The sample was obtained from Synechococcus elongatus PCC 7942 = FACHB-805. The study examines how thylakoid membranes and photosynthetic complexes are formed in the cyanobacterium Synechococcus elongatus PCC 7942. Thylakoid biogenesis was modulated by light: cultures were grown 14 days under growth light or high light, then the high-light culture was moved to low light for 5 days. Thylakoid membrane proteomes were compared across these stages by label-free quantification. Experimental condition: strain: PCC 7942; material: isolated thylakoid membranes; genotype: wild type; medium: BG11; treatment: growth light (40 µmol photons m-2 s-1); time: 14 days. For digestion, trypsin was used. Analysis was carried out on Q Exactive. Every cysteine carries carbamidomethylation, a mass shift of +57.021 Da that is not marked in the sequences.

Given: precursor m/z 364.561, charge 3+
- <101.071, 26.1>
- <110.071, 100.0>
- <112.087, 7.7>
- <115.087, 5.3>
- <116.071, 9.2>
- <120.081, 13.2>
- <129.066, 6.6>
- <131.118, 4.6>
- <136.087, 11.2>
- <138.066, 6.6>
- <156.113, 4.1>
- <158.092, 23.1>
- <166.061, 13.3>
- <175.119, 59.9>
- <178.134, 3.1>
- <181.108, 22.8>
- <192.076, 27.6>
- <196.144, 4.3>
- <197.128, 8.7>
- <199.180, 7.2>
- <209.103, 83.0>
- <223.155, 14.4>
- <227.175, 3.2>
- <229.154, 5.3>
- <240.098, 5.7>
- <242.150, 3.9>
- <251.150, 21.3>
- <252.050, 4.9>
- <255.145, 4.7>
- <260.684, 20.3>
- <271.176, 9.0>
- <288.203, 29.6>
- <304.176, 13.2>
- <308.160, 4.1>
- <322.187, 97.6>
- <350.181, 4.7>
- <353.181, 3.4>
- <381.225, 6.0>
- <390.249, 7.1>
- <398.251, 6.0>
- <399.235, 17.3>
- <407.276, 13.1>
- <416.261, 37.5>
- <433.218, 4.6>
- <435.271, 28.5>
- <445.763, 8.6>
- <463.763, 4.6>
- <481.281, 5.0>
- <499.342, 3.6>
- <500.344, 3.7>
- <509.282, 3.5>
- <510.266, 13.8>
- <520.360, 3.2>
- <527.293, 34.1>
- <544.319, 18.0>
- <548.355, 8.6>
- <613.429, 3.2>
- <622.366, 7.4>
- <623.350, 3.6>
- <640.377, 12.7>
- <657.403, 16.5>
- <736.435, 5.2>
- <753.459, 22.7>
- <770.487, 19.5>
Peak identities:
101.07	immonium Q
110.07	immonium H
112.09	immonium R-NH3
158.09	y1-NH3
175.12	y1
181.11	int(AH-CO)
199.18	int(LL-CO)
209.10	int(AH)
223.16	int(HL-CO)
227.18	int(LL)
242.15	int(LQ)
251.15	int(HL)
271.18	y2-NH3
288.20	y2
304.18	b3-H2O
322.19	b3
398.25	y3-H2O
399.24	y3-NH3
407.28	a4
416.26	y3
435.27	b4
445.76	y7-NH3^2
481.28	y8-NH3^2
520.36	a5
527.29	y4-NH3
544.32	y4
548.36	b5
640.38	y5-NH3
657.40	y5
753.46	y6-NH3
770.49	y6
Candidate peptides:
1) LAHLLQQLR (99%)
Elemental formula: C49H86N16O12; Matched intensity: 77%; Cleavages seen: 6 of 8; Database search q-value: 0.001; Protein: Transcriptional regulator, XRE family (Synpcc7942_0077, Q31S60); Protein positions: 17-25; Measured neutral mass: 1090.661 Da